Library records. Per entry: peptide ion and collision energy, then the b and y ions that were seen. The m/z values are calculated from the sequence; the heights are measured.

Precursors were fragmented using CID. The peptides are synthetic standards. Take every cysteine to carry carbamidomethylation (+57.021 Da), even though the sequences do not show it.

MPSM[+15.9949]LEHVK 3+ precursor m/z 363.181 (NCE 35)
478.747 (1.000) (y8²⁺)
430.221 (0.052) (y7²⁺)
471.215 (0.028) (b8²⁺)
463.168 (0.012) (b4)
421.680 (0.012) (b7²⁺)
383.240 (0.011) (y3)
313.187 (0.010) (y5²⁺)
147.113 (0.008) (y1)
246.181 (0.006) (y2)
229.101 (0.006) (b2)
512.283 (0.005) (y4)
625.367 (0.005) (y5)
576.252 (0.004) (b5)
192.124 (0.003) (y3²⁺)
772.402 (0.003) (y6)
316.133 (0.003) (b3)
386.705 (0.002) (y6²⁺)
859.434 (0.002) (y7)
842.354 (0.001) (b7)
705.295 (0.001) (b6)
123.594 (0.001) (y2²⁺)

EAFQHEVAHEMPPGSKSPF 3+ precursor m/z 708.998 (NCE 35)
655.285 (1.000) (b11²⁺)
816.425 (0.904) (y8)
589.765 (0.673) (b10²⁺)
408.716 (0.556) (y8²⁺)
642.806 (0.344) (y12²⁺)
692.340 (0.321) (y13²⁺)
888.412 (0.313) (b16²⁺)
931.928 (0.242) (b17²⁺)
1309.563 (0.205) (b11)
889.420 (0.203) (y16²⁺)
607.287 (0.195) (y11²⁺)
263.139 (0.192) (y2)
825.391 (0.189) (y15²⁺)
719.372 (0.171) (y7)
947.466 (0.157) (y9)
525.244 (0.135) (b9²⁺)
622.320 (0.115) (y6)
350.171 (0.112) (y3)
824.365 (0.095) (b15²⁺)
613.273 (0.090) (b5)
360.190 (0.078) (y7²⁺)
565.298 (0.067) (y5)
841.384 (0.065) (b7)
912.421 (0.062) (b8)
474.236 (0.059) (y9²⁺)
980.455 (0.054) (b18²⁺)
421.196 (0.052) (b7²⁺)
1076.508 (0.050) (y10)
962.954 (0.048) (y17²⁺)
742.315 (0.045) (b6)
1049.480 (0.044) (b9)
476.214 (0.039) (b4)
998.473 (0.033) (y18²⁺)
1178.522 (0.031) (b10)
478.266 (0.026) (y4)
348.155 (0.022) (b3)
752.338 (0.019) (b13²⁺)
1213.567 (0.016) (y11)
283.153 (0.014) (y5²⁺)
307.140 (0.005) (b5²⁺)
703.812 (0.004) (b12²⁺)
1284.604 (0.004) (y12)
1406.616 (0.004) (b12)
1649.774 (0.003) (y15)
1647.722 (0.001) (b15)
201.087 (0.001) (b2)

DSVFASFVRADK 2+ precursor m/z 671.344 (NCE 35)
822.447 (1.000) (y7)
613.830 (0.942) (y11²⁺)
893.484 (0.917) (y8)
520.780 (0.777) (y9²⁺)
1040.552 (0.605) (y9)
735.415 (0.327) (y6)
570.314 (0.293) (y10²⁺)
489.278 (0.288) (y4)
1195.574 (0.281) (b11)
588.346 (0.276) (y5)
302.135 (0.177) (b3)
1009.510 (0.107) (b9)
449.203 (0.086) (b4)
447.246 (0.077) (y8²⁺)
1080.547 (0.072) (b10)
333.177 (0.061) (y3)
607.272 (0.053) (b6)
411.727 (0.040) (y7²⁺)
262.140 (0.039) (y2)
754.341 (0.033) (b7)
1139.621 (0.031) (y10)
203.066 (0.025) (b2)
853.409 (0.019) (b8)
368.211 (0.018) (y6²⁺)
505.259 (0.014) (b9²⁺)
598.291 (0.007) (b11²⁺)

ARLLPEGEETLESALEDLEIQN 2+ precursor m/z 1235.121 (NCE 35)
1048.523 (1.000) (b19²⁺)
1169.095 (0.968) (b21²⁺)
1105.065 (0.869) (b20²⁺)
1199.603 (0.714) (y21²⁺)
1609.843 (0.675) (b15)
1209.647 (0.667) (b11)
1044.521 (0.596) (y9)
1496.759 (0.590) (b14)
1338.690 (0.533) (b12)
995.516 (0.527) (b9)
1738.886 (0.515) (b16)
1096.563 (0.493) (b10)
973.484 (0.467) (y8)
860.400 (0.441) (y7)
1131.553 (0.390) (y10)
984.002 (0.375) (b18²⁺)
1425.722 (0.315) (b13)
927.460 (0.313) (b17²⁺)
1966.997 (0.270) (b18)
866.473 (0.261) (b8)
454.314 (0.251) (b4)
1853.913 (0.241) (b17)
713.365 (0.230) (b13²⁺)
680.409 (0.160) (b6)
805.425 (0.155) (b15²⁺)
737.430 (0.136) (b7)
669.849 (0.133) (b12²⁺)
616.330 (0.120) (y5)
748.883 (0.110) (b14²⁺)
731.357 (0.108) (y6)
1603.770 (0.108) (y14)
1373.679 (0.098) (y12)
1260.595 (0.097) (y11)
605.327 (0.087) (b11²⁺)
374.203 (0.071) (y3)
1789.834 (0.063) (y16)
551.366 (0.059) (b5)
1732.812 (0.058) (y15)
503.246 (0.038) (y4)

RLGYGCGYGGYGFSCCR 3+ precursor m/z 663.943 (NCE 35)
602.764 (1.000) (b11²⁺)
786.302 (0.810) (y6)
704.809 (0.708) (b13²⁺)
582.212 (0.707) (y4)
631.275 (0.506) (b12²⁺)
748.325 (0.281) (b14²⁺)
495.180 (0.250) (y3)
729.281 (0.236) (y5)
532.208 (0.181) (y9²⁺)
642.250 (0.160) (y11²⁺)
475.186 (0.145) (y7²⁺)
503.697 (0.132) (y8²⁺)
1041.457 (0.128) (b10)
521.232 (0.124) (b10²⁺)
1063.408 (0.122) (y9)
393.655 (0.110) (y6²⁺)
927.414 (0.101) (b8)
492.721 (0.089) (b9²⁺)
828.340 (0.088) (b15²⁺)
860.819 (0.086) (y15²⁺)
949.365 (0.086) (y7)
1204.520 (0.084) (b11)
365.144 (0.079) (y5²⁺)
984.436 (0.078) (b9)
1006.387 (0.070) (y8)
764.351 (0.067) (b7)
464.211 (0.063) (b8²⁺)
335.150 (0.061) (y2)
750.776 (0.049) (y13²⁺)
613.740 (0.041) (y10²⁺)
1261.542 (0.038) (b12)
490.277 (0.035) (b4)
707.329 (0.032) (b6)
722.266 (0.030) (y12²⁺)
382.679 (0.028) (b7²⁺)
547.299 (0.028) (b5)
291.610 (0.021) (y4²⁺)
270.192 (0.012) (b2)
1408.610 (0.012) (b13)
832.308 (0.009) (y14²⁺)
327.214 (0.007) (b3)
1495.642 (0.006) (b14)
354.168 (0.004) (b6²⁺)
1283.493 (0.004) (y11)
274.153 (0.003) (b5²⁺)
248.094 (0.002) (y3²⁺)
1226.472 (0.001) (y10)

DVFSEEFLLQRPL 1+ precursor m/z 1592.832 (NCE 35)
1477.805 (1.000) (y12)
1364.684 (0.339) (b11)
886.551 (0.219) (y7)
1015.594 (0.214) (y8)
967.441 (0.062) (b8)
854.357 (0.050) (b7)
1231.668 (0.048) (y10)
1378.737 (0.047) (y11)
1461.737 (0.042) (b12)
1080.525 (0.037) (b9)
1144.636 (0.030) (y9)
739.482 (0.021) (y6)
626.398 (0.018) (y5)
707.288 (0.017) (b6)
513.314 (0.009) (y4)
1208.583 (0.007) (b10)
578.246 (0.002) (b5)

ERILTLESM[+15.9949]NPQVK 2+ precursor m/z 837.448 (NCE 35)
819.403 (1.000) (y7)
772.927 (0.692) (y13²⁺)
855.493 (0.310) (b7)
1203.604 (0.283) (b10)
471.293 (0.164) (y4)
764.395 (0.132) (b13²⁺)
726.451 (0.122) (b6)
585.336 (0.104) (y5)
1162.577 (0.101) (y10)
512.319 (0.099) (b4)
1527.784 (0.089) (b13)
613.367 (0.084) (b5)
1428.715 (0.076) (b12)
732.371 (0.069) (y6)
714.861 (0.063) (b12²⁺)
948.445 (0.060) (y8)
602.306 (0.055) (b10²⁺)
1089.561 (0.054) (b9)
942.525 (0.052) (b8)
545.284 (0.052) (b9²⁺)
1275.661 (0.040) (y11)
1388.745 (0.035) (y12)
1061.530 (0.034) (y9)
399.235 (0.025) (b3)
286.151 (0.025) (b2)
428.250 (0.022) (b7²⁺)
374.240 (0.014) (y3)
638.334 (0.012) (y11²⁺)
246.181 (0.012) (y2)
1300.657 (0.012) (b11)
410.205 (0.010) (y7²⁺)
1544.846 (0.008) (y13)

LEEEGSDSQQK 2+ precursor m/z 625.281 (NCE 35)
1007.428 (1.000) (y9)
749.342 (0.760) (y7)
878.385 (0.458) (y8)
243.134 (0.415) (b2)
490.262 (0.319) (y4)
605.289 (0.278) (y5)
501.219 (0.256) (b4)
692.321 (0.226) (y6)
372.177 (0.207) (b3)
504.217 (0.196) (y9²⁺)
568.739 (0.184) (y10²⁺)
760.300 (0.175) (b7)
1103.449 (0.125) (b10)
975.390 (0.085) (b9)
558.241 (0.064) (b5)
847.332 (0.057) (b8)
645.273 (0.051) (b6)
275.171 (0.048) (y2)
403.230 (0.039) (y3)
1136.470 (0.034) (y10)
375.175 (0.017) (y7²⁺)
303.148 (0.005) (y5²⁺)

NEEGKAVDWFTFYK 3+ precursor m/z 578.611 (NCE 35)
745.869 (1.000) (y12²⁺)
558.252 (0.228) (b5)
558.292 (0.228) (y4)
705.361 (0.202) (y5)
681.348 (0.133) (y11²⁺)
244.093 (0.132) (b2)
891.440 (0.073) (y6)
446.224 (0.071) (y6²⁺)
503.737 (0.070) (y7²⁺)
728.357 (0.068) (b7)
1006.467 (0.068) (y7)
810.391 (0.060) (y13²⁺)
457.245 (0.053) (y3)
373.135 (0.051) (b3)
843.384 (0.047) (b8)
553.271 (0.046) (y8²⁺)
515.235 (0.044) (b9²⁺)
422.196 (0.040) (b8²⁺)
629.289 (0.028) (b6)
353.184 (0.027) (y5²⁺)
1029.464 (0.023) (b9)
279.630 (0.021) (b5²⁺)
279.650 (0.021) (y4²⁺)
310.176 (0.019) (y2)
652.837 (0.019) (y10²⁺)
639.293 (0.017) (b11²⁺)
588.770 (0.016) (b10²⁺)
588.790 (0.016) (y9²⁺)
229.126 (0.015) (y3²⁺)
794.359 (0.012) (b13²⁺)
364.682 (0.010) (b7²⁺)
430.157 (0.009) (b4)
1176.532 (0.009) (b10)
1176.572 (0.009) (y9)
315.148 (0.005) (b6²⁺)
1105.535 (0.002) (y8)
1424.648 (0.001) (b12)

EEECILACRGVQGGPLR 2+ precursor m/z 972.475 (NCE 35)
843.432 (1.000) (y15²⁺)
778.911 (0.929) (y14²⁺)
783.447 (0.519) (y8)
499.299 (0.244) (y5)
698.896 (0.225) (y13²⁺)
1161.503 (0.222) (b9)
627.357 (0.194) (y6)
385.256 (0.146) (y3)
1445.651 (0.145) (b12)
1317.593 (0.133) (b11)
1769.831 (0.099) (b16)
585.812 (0.085) (y11²⁺)
726.426 (0.084) (y7)
1559.694 (0.082) (b14)
442.277 (0.078) (y4)
845.371 (0.074) (b7)
1099.579 (0.068) (y10)
885.419 (0.061) (b16²⁺)
661.250 (0.060) (b5)
828.877 (0.051) (b15²⁺)
774.334 (0.047) (b6)
388.135 (0.047) (b3)
780.351 (0.043) (b14²⁺)
751.840 (0.040) (b13²⁺)
642.354 (0.039) (y12²⁺)
581.255 (0.031) (b9²⁺)
470.278 (0.030) (y9²⁺)
550.293 (0.025) (y10²⁺)
1502.673 (0.021) (b13)
392.227 (0.015) (y8²⁺)
1396.784 (0.013) (y13)
1005.402 (0.008) (b8)
1656.747 (0.007) (b15)
1556.815 (0.004) (y14)

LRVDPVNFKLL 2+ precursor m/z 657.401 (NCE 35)
591.853 (1.000) (b10²⁺)
484.288 (0.629) (b4)
830.513 (0.384) (y7)
941.520 (0.268) (b8)
1069.615 (0.171) (b9)
794.452 (0.163) (b7)
535.311 (0.121) (b9²⁺)
634.392 (0.108) (y5)
600.859 (0.096) (y10²⁺)
680.409 (0.094) (b6)
245.186 (0.067) (y2)
471.264 (0.056) (b8²⁺)
373.281 (0.051) (y3)
473.274 (0.036) (y8²⁺)
520.349 (0.029) (y4)
270.192 (0.021) (b2)
581.341 (0.020) (b5)
369.261 (0.018) (b3)
367.234 (0.017) (y6²⁺)
397.730 (0.017) (b7²⁺)
1044.609 (0.006) (y9)
733.461 (0.004) (y6)
291.174 (0.003) (b5²⁺)
1200.710 (0.003) (y10)
1182.699 (0.002) (b10)
945.540 (0.002) (y8)
317.700 (0.001) (y5²⁺)